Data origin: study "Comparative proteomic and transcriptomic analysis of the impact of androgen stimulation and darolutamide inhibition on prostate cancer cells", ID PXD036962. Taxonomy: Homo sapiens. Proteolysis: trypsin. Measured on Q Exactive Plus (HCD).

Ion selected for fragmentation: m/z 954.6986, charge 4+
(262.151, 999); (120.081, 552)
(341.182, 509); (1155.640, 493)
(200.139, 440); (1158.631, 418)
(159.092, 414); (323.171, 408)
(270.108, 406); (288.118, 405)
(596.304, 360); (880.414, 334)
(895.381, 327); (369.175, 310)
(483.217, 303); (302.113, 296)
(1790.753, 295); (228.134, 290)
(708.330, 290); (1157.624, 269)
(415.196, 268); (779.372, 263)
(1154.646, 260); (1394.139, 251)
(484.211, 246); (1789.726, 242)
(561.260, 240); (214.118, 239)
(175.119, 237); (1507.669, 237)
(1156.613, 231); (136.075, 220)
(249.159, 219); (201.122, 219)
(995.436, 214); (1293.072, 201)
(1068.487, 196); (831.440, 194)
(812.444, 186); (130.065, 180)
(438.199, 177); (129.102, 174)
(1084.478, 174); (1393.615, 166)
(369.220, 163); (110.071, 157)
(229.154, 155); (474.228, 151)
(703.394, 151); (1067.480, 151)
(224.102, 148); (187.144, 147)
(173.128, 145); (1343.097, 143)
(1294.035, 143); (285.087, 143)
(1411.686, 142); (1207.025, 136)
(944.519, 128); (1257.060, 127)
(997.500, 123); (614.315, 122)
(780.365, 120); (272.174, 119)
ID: EGTVNIWDLTTATLMHQIPCHSGIVCDTAFSPDSR (probable, 90%)
Modified residues: none; Elemental formula: C164H255N45O54S3; Theoretical neutral mass: 3814.7753 Da; Error: -2.6 ppm; Explained intensity: 37%; Backbone bonds with an ion: 10 of 34; Order not fixed by the main ion series: E1-T3, V4-I6, W7-C26, P32-D33
Matched peaks: 110.07 = immonium H; 120.08 = immonium F; 159.09 = immonium W; 175.12 = y1; 262.15 = y2; 270.11 = b3-H2O; 288.12 = b3; 369.18 = b4-H2O; 415.20 = IWD internal; 474.23 = y4; 483.22 = b5-H2O; 561.26 = y5; 596.30 = b6-H2O; 614.32 = b6; 708.33 = y6; 779.37 = y7; 880.41 = y8; 995.44 = y9